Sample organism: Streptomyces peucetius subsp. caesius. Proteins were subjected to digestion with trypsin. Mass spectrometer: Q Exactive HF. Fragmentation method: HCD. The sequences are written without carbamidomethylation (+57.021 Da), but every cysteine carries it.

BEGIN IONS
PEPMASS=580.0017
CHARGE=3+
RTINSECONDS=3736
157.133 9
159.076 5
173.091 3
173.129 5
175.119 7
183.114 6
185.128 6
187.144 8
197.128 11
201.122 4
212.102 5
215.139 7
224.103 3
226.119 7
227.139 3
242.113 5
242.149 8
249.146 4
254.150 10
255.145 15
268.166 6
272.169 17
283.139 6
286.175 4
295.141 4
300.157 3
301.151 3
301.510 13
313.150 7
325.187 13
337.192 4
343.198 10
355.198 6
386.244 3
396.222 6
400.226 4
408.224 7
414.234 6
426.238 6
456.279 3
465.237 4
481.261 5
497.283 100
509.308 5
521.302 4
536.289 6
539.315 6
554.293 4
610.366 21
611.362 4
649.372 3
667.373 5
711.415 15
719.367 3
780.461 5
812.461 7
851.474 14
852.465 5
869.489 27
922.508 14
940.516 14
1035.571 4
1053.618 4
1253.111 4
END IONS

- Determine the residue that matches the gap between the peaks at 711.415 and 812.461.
  The gap is 101.046, which matches threonine (T), residue mass 101.048.

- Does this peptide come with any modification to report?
  No modification to report.

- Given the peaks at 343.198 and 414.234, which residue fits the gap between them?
  A gap of 71.036 fits alanine (A), residue mass 71.037.

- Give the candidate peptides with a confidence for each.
  GALTALSALAGTTLPQPR
Certainty: very strong

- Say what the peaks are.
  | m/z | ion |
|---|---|
| 175.12 | y1 |
| 272.17 | y2 |
| 400.23 | y3 |
| 497.28 | y4 |
| 249.15 | y4++ |
| 610.37 | y5 |
| 711.42 | y6 |
| 812.46 | y7 |
| 869.49 | y8 |
| 940.52 | y9 |
| 1053.62 | y10 |
| 242.15 | b3 |
| 343.20 | b4 |
| 414.23 | b5 |
| 255.15 | y2-NH3 |
| 851.47 | y8-H2O |
| 852.47 | y8-NH3 |
| 426.24 | y8-H2O++ |
| 922.51 | y9-H2O |
| 325.19 | b4-H2O |
| 396.22 | b5-H2O |
| 509.31 | b6-H2O |
| 667.37 | b8-H2O |
| 780.46 | b9-H2O |
| 157.13 | int(AL-CO) |
| 159.08 | int(SA) |
| 173.09 | int(TA) |
| 173.13 | int(LS-CO) |
| 183.11 | int(LS-H2O) |
| 185.13 | int(AL) |
| 187.14 | int(LT-CO) |
| 197.13 | int(LT-H2O) |
| 201.12 | int(LS) |
| 215.14 | int(LT) |
| 226.12 | int(PQ) |
| 268.17 | int(ALT-H2O) |
| 286.18 | int(ALT) |

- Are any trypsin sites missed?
  None present.